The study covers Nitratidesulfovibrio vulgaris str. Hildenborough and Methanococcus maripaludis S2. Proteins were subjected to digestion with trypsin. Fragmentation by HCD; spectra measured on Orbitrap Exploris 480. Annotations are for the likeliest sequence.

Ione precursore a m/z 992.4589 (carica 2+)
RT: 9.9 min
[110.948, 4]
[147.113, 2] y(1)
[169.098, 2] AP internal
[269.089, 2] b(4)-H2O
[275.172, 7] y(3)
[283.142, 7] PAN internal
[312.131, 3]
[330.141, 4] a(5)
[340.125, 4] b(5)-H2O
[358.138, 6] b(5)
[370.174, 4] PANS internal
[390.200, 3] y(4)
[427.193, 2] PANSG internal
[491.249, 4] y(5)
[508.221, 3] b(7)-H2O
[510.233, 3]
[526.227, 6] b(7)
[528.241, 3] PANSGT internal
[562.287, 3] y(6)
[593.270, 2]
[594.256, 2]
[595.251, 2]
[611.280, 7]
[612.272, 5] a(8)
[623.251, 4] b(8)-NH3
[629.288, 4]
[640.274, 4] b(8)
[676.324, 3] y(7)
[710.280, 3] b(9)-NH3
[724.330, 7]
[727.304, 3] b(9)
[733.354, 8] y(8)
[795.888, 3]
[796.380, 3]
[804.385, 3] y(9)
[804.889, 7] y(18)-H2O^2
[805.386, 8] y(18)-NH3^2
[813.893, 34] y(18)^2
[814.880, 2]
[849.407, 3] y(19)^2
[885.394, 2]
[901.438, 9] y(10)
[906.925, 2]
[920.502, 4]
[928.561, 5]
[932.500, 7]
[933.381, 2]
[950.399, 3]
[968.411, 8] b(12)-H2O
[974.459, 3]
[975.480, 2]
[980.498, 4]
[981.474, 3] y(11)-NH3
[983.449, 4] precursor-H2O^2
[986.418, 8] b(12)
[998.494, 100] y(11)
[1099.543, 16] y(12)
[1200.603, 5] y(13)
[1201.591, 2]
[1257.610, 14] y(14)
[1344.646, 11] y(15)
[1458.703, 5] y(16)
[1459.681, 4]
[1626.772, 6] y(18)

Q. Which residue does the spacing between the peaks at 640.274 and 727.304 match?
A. The peaks are 87.030 apart, matching serine (S) with residue mass 87.032.

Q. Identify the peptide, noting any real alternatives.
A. GN(+0.98)GGAPANSGTTPPAGNATDGAK
Estimated confidence: very likely, 85%
Other contenders: other - long shot, 15%

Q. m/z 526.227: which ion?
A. m/z 526.227 = b(7); the first 7 residues (GNGGAPA), charge 1+.